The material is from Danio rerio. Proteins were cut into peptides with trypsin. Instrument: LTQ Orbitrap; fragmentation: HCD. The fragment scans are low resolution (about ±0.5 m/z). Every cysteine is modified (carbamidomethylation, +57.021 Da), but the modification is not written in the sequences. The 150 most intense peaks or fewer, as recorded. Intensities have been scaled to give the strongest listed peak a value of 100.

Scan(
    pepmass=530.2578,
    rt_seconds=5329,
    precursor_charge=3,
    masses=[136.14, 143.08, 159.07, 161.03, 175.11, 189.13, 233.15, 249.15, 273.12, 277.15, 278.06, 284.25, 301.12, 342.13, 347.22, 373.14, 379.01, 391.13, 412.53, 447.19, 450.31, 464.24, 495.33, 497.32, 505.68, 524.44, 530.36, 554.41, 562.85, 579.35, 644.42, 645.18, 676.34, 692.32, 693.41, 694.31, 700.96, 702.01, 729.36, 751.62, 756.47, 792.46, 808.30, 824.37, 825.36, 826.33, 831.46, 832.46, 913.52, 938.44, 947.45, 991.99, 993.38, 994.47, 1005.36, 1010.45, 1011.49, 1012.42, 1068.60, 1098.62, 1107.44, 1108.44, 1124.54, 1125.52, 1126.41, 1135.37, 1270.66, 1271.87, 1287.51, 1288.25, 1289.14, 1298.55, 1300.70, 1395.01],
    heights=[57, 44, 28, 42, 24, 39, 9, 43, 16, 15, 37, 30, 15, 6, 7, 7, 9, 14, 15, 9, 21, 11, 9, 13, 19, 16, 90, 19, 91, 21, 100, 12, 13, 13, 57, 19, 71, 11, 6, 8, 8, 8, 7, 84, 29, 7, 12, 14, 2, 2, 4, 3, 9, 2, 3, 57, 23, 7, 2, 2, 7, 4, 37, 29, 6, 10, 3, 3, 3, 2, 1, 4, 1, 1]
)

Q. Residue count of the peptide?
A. Peptide length = 12 residues.

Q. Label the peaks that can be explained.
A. 175.11 y1 | 450.31 y3 | 579.35 y4 | 693.41 y5 | 347.22 y5++ | 824.37 y6 | 412.53 y6++ | 1124.54 y8 | 562.85 y8++ | 1287.51 y9 | 644.42 y9++ | 700.96 y10++ | 751.62 y11++ | 189.13 b2 | 233.15 b4++ | 676.34 y5-NH3 | 1107.44 y8-NH3 | 1270.66 y9-NH3 | 284.25 b3-H2O | 447.19 b4-H2O | 161.03 a2 | 505.68 y7++ or b8++ | 692.32 y10-NH3++ or y10-H2O++ | 1010.45 b8 or y7 | 524.44 precursor-H2O+++ | 136.14 immonium Y | 159.07 immonium W | 694.31 y5 iso1 | 825.36 y6 iso1 | 1108.44 y8-NH3 iso1 | 1125.52 y8 iso1

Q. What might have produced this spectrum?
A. STLYNWMNEFKR
Estimated confidence: 99%

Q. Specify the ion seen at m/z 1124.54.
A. The signal at m/z 1124.54 is annotated y8: the last 8 residues (NWMNEFKR), charge 1+.

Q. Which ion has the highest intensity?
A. Ion: y9++. m/z: 644.42. Corresponds to the last 9 residues (YNWMNEFKR), charge 2+.

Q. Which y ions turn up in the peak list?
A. y1, y3, y4, y5, y6, y8, y9, y10 and y11.

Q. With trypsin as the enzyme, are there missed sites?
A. Uncut after K11; total 1.